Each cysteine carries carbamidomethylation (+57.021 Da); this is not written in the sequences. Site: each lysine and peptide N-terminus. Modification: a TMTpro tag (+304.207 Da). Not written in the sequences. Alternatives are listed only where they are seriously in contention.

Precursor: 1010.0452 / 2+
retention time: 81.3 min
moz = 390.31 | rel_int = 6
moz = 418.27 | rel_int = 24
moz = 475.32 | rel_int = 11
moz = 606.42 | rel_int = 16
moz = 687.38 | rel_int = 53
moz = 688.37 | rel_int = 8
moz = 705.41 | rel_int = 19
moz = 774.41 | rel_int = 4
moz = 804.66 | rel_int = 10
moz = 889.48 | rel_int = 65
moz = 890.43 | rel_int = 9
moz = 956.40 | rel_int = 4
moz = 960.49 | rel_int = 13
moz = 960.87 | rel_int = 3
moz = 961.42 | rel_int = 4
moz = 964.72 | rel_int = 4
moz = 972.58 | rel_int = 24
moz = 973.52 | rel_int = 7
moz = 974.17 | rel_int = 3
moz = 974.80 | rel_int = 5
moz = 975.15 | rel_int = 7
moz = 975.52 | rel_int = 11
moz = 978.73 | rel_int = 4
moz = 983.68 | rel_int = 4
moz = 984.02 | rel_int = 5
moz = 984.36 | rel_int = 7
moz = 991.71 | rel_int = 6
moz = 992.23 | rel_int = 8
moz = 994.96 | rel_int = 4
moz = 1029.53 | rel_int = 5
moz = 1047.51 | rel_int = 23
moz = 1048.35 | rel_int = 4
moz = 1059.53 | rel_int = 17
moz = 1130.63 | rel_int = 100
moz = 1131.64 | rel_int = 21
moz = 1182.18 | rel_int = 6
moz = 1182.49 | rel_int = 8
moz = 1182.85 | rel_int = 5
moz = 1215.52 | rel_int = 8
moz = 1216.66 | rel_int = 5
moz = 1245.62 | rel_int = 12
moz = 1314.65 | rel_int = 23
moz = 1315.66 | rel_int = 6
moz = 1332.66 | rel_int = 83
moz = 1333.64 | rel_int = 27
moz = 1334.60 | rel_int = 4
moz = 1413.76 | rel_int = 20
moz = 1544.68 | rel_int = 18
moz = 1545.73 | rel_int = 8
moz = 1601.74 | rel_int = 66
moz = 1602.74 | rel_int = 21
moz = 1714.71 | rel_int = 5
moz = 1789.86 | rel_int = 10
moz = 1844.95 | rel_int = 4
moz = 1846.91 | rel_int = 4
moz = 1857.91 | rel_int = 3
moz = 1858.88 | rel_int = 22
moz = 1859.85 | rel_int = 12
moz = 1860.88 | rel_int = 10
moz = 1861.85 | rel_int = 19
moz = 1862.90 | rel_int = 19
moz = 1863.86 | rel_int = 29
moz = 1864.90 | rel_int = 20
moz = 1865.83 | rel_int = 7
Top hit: LGPDSDASPAVVGFNLR, 0.99
PTMs: only the fixed ones | Formula: C83[13C]7H144N22[15N]2O28 | Calculated monoisotopic mass: 2018.0757 Da | Error: +0.1 ppm | Matched intensity: 72% | Cleavages seen: 11 of 16 | Protein match: Phospholipid-binding protein (KY5_1697, A0A291Q5F3) | Protein positions: 144-160 | Protein's organism: Streptomyces formicae | Order not fixed by the main ion series: P3-D4, P9-A10, G13-L16
Fragment matches:
moz = 390.31 | rel_int = 6 | ion = a1
moz = 418.27 | rel_int = 24 | ion = b1
moz = 475.32 | rel_int = 11 | ion = b2
moz = 606.42 | rel_int = 16 | ion = y5
moz = 687.38 | rel_int = 53 | ion = b4
moz = 688.37 | rel_int = 8 | ion = ?
moz = 705.41 | rel_int = 19 | ion = y6
moz = 774.41 | rel_int = 4 | ion = b5
moz = 804.66 | rel_int = 10 | ion = ?
moz = 889.48 | rel_int = 65 | ion = b6
moz = 890.43 | rel_int = 9 | ion = b6 isotope
moz = 956.40 | rel_int = 4 | ion = ?
moz = 960.49 | rel_int = 13 | ion = b7
moz = 960.87 | rel_int = 3 | ion = ?
moz = 961.42 | rel_int = 4 | ion = ?
moz = 964.72 | rel_int = 4 | ion = ?
moz = 972.58 | rel_int = 24 | ion = y9
moz = 973.52 | rel_int = 7 | ion = y9 isotope
moz = 974.17 | rel_int = 3 | ion = ?
moz = 974.80 | rel_int = 5 | ion = ?
moz = 975.15 | rel_int = 7 | ion = ?
moz = 975.52 | rel_int = 11 | ion = ?
moz = 978.73 | rel_int = 4 | ion = ?
moz = 983.68 | rel_int = 4 | ion = ?
moz = 984.02 | rel_int = 5 | ion = ?
moz = 984.36 | rel_int = 7 | ion = ?
moz = 991.71 | rel_int = 6 | ion = ?
moz = 992.23 | rel_int = 8 | ion = ?
moz = 994.96 | rel_int = 4 | ion = ?
moz = 1029.53 | rel_int = 5 | ion = b8-H2O
moz = 1047.51 | rel_int = 23 | ion = b8
moz = 1048.35 | rel_int = 4 | ion = b8 isotope
moz = 1059.53 | rel_int = 17 | ion = y10
moz = 1130.63 | rel_int = 100 | ion = y11
moz = 1131.64 | rel_int = 21 | ion = y11 isotope
moz = 1182.18 | rel_int = 6 | ion = ?
moz = 1182.49 | rel_int = 8 | ion = ?
moz = 1182.85 | rel_int = 5 | ion = ?
moz = 1215.52 | rel_int = 8 | ion = b10
moz = 1216.66 | rel_int = 5 | ion = b10 isotope
moz = 1245.62 | rel_int = 12 | ion = y12
moz = 1314.65 | rel_int = 23 | ion = b11
moz = 1315.66 | rel_int = 6 | ion = ?
moz = 1332.66 | rel_int = 83 | ion = y13
moz = 1333.64 | rel_int = 27 | ion = y13 isotope
moz = 1334.60 | rel_int = 4 | ion = ?
moz = 1413.76 | rel_int = 20 | ion = b12
moz = 1544.68 | rel_int = 18 | ion = y15
moz = 1545.73 | rel_int = 8 | ion = y15 isotope
moz = 1601.74 | rel_int = 66 | ion = y16
moz = 1602.74 | rel_int = 21 | ion = y16 isotope
moz = 1714.71 | rel_int = 5 | ion = b15-NH3
moz = 1789.86 | rel_int = 10 | ion = ?
moz = 1844.95 | rel_int = 4 | ion = b16
moz = 1846.91 | rel_int = 4 | ion = ?
moz = 1857.91 | rel_int = 3 | ion = ?
moz = 1858.88 | rel_int = 22 | ion = ?
moz = 1859.85 | rel_int = 12 | ion = ?
moz = 1860.88 | rel_int = 10 | ion = ?
moz = 1861.85 | rel_int = 19 | ion = ?
moz = 1862.90 | rel_int = 19 | ion = ?
moz = 1863.86 | rel_int = 29 | ion = ?
moz = 1864.90 | rel_int = 20 | ion = ?
moz = 1865.83 | rel_int = 7 | ion = ?

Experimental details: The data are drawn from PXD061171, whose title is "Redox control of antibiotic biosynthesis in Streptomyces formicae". The sample was prepared from Streptomyces formicae. The sample: material: whole-cell biomass; medium: SFM agar; time: 5 days growth. The peptides result from digestion with trypsin. Spectra were acquired by CID fragmentation; the instrument was Orbitrap Eclipse. Fragment tolerance: 0.5 m/z.